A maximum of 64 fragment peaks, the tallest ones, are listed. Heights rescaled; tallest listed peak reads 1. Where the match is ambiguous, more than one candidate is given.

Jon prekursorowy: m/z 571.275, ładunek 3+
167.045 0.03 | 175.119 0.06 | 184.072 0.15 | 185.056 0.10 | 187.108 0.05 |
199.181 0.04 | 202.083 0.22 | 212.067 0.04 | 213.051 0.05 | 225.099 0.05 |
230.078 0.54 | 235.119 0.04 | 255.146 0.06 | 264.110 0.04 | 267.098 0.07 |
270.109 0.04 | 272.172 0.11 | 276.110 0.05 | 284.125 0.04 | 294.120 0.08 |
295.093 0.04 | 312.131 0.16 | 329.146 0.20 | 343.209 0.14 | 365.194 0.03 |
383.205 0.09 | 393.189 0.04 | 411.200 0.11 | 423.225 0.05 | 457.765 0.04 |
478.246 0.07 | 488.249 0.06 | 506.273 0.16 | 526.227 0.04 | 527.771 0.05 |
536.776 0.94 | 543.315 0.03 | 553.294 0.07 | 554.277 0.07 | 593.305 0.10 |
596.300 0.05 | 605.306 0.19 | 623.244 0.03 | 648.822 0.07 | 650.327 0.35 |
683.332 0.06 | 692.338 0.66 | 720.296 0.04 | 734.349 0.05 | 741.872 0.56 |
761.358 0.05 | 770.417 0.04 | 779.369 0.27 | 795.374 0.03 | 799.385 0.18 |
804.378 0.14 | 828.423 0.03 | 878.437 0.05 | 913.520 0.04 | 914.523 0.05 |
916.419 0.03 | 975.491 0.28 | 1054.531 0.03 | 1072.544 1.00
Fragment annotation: 175.119 [y1] | 272.172 [y2] | 343.209 [y3] | 506.273 [y4] | 593.305 [y5] | 650.327 [y6] | 779.369 [y7] | 878.437 [y8] | 975.491 [y9] | 488.249 [y9^2] | 1072.544 [y10] | 536.776 [y10^2] | 605.306 [y11^2] | 648.822 [y12^2] | 692.338 [y13^2] | 741.872 [y14^2] | 799.385 [y15^2] | 230.078 [b2] | 329.146 [b3] | 255.146 [y2-NH3] | 761.358 [y7-H2O] | 1054.531 [y10-H2O] | 527.771 [y10-H2O^2] | 596.300 [y11-H2O^2] | 683.332 [y13-H2O^2] | 212.067 [b2-H2O] | 213.051 [b2-NH3] | 623.244 [b6-NH3] | 720.296 [b7-NH3] | 916.419 [b9-NH3] | 202.083 [a2] | 187.108 [internal VS] | 225.099 [internal SH] | 235.119 [internal HP] | 294.120 [internal SSH-H2O] | 312.131 [internal SSH] | 411.200 [internal VSSH] | 423.225 [internal PPVE]
Call: NDVSSHPPVEGSYAPR, firm, 99%
Chemical formula: C73H110N22O26
Calculated monoisotopic mass: 1710.7962 Da
Cleavages seen: 15 of 15
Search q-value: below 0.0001
Observed mass: 1710.803 Da
Residues whose order the peaks leave open: none

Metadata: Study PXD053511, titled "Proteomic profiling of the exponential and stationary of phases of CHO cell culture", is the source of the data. Derived from Cricetulus griseus. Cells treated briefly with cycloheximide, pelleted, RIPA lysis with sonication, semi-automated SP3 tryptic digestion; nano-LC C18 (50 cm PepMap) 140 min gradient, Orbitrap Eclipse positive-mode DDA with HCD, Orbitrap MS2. Conditions of this sample: strain: CHO-K1GS (non-antibody producing); material: cell pellet; medium: CD FortiCHO with 4 mM L-glutamine; treatment: cycloheximide before harvest; dose: 100 µg/ml for 5 min; time: 96 h (exponential phase). Digested with trypsin. The measurements used Orbitrap Eclipse as the mass spectrometer and HCD for fragmentation.